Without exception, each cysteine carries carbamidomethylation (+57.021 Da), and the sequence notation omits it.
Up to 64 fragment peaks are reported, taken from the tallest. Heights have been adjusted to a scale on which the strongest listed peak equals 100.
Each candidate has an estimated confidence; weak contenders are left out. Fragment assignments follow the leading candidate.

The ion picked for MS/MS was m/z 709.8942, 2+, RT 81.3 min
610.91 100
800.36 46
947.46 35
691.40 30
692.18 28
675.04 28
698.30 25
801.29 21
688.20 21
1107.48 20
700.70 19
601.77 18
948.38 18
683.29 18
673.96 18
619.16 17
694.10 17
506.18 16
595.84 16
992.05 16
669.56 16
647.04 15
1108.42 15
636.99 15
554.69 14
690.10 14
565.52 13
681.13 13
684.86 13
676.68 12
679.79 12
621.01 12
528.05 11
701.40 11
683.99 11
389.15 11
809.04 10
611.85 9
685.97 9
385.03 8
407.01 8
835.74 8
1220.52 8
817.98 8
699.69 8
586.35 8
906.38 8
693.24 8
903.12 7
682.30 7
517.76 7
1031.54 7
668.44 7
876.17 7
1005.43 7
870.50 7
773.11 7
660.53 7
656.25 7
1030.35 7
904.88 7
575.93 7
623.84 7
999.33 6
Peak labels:
ion	m/z
y3 +TLR	389.15
y8	800.36
y9 +F	947.46
y10 +C	1107.48
y11 +L	1220.52
y11++	610.91
y12++ +V	660.53
b5	619.16
b10	1030.35
b6-H2O	688.20
p-H2O++	700.70
y8 M+1	801.29
y9 M+1	948.38
y10 M+1	1108.42
Proposed peptide: VVLCFSPVGATLR (prob. 0.99)
Modified residues: only the fixed ones
Precursor mass error: -0.9 ppm
Intensity explained: 36%
Cleavages seen: 6 of 12

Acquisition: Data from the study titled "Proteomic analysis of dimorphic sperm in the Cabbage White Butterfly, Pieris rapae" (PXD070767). The origin of the sample is Pieris rapae rapae. Sample conditions: health: wild-caught adult male. The enzyme used for digestion was trypsin. How were the spectra acquired? On Orbitrap Fusion Lumos, using CID. Expect fragment mass errors of up to 0.5 m/z.